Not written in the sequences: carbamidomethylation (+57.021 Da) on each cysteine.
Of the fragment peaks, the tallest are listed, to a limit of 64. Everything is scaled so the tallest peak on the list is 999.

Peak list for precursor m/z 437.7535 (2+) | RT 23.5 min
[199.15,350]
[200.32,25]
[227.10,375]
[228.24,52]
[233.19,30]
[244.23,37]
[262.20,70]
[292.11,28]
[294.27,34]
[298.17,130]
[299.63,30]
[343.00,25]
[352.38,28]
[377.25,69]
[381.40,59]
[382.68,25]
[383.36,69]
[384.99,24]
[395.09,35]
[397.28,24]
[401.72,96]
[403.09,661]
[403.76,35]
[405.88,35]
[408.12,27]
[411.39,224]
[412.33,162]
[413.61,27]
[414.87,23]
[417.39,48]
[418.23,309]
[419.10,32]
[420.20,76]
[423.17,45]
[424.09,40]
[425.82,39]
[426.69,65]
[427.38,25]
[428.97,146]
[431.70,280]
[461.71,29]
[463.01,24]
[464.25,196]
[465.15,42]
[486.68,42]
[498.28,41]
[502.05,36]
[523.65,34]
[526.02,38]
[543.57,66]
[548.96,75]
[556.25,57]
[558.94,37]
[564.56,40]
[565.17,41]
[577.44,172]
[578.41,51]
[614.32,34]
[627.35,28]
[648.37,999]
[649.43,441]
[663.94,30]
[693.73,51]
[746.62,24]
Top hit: IIAISN(deam)SR
Chance of being right: 0.99
Mods: deamidation on N6 | Calculated mass: 873.4920 Da | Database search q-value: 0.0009 | Protein match: Glutamate dehydrogenase (B2M23_12815, A0AAC9QVE4) | Location: 236-243 | Organism: Eubacterium limosum | Neutral mass: 873.492 Da
What each peak is: 199.15 [a2+], 227.10 [b2+], 244.23 [y2-H2O+], 262.20 [y2+], 298.17 [b3+], 377.25 [y3+], 411.39 [b4+], 428.97 [precursor-H2O++], 464.25 [y4+], 465.15 [y4+ 13C], 498.28 [b5+], 577.44 [y5+], 578.41 [y5+ 13C], 648.37 [y6+], 649.43 [y6+ 13C]

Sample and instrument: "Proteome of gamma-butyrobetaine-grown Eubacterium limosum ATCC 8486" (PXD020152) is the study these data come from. Sample: Eubacterium limosum. Sample conditions: strain: ATCC 8486; genome: CP019962.1; material: cells; treatment: gamma-butyrobetaine as growth substrate; dose: 50 mM; medium: defined anaerobic low salt medium. Enzymatic digestion was performed using trypsin. Instrument: Orbitrap Fusion. Expect fragment mass errors of up to 0.5 m/z.